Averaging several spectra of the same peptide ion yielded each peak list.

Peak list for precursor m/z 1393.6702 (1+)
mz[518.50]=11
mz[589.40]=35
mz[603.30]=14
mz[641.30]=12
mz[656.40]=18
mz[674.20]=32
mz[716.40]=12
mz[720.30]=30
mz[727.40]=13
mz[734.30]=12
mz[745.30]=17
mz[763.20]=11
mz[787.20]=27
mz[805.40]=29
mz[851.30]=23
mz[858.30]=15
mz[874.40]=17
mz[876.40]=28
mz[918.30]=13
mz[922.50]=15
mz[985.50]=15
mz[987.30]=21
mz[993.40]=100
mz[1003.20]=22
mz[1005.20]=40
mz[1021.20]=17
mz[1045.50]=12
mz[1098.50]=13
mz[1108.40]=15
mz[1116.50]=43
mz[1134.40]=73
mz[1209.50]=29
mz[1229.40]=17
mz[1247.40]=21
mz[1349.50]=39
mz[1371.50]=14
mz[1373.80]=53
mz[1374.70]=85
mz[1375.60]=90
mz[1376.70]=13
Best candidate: AITDAAMMAEELK
Confidence: very high, 99%
Other contenders: none in contention
PTMs: none
Intensity explained: 63%
Bond coverage: 11 of 12
Residues the ladder does not order: A1-I2
Matched peaks:
- 993.40: y9
- 1375.60: precursor-H2O
- 1134.40: b11
- 1116.50: b11-H2O
- 1005.20: b10
- 589.40: y5
- 674.20: b7
- 720.30: y6
- 1209.50: y11
- 805.40: b8
- 876.40: b9
- 787.20: b8-H2O
- 851.30: y7
- 987.30: b10-H2O
- 1247.40: b12
- 656.40: b7-H2O
- 1229.40: b12-H2O
- 922.50: y8
- 1108.40: y10
- 858.30: b9-H2O

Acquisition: Sample organism: Rattus norvegicus. Acquired with CID fragmentation. Fragment tolerance: 0.5 m/z.